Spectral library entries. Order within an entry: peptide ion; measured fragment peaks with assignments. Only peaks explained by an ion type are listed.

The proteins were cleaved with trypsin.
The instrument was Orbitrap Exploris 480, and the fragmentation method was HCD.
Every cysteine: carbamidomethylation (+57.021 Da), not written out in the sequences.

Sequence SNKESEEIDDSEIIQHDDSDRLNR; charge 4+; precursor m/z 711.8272
102.055	232	E immonium
175.118	172	y1
217.081	117	int(ES)
380.706	184	y6 2+
456.890	149	y11 3+
459.218	185	b4
564.261	413	y9 2+
566.610	154	y14 3+
619.782	230	y10-NH3 2+
628.291	505	y10 2+
643.294	152	y16 3+
661.558	168	y22 4+
661.807	189	y22 4+ M+1
675.293	117	b6
684.833	999	y11 2+
707.572	287	prec-NH3 4+
707.821	253	prec-NH3 4+ M+1
741.375	637	y12 2+
804.335	346	b7
805.895	342	y13 2+
849.412	445	y14 2+
881.742	115	y22 3+
906.926	393	y15 2+
964.438	861	y16 2+
1020.979	158	y17 2+
1021.479	226	y17 2+ M+1
1363.546	134	b12
P(correct): 99%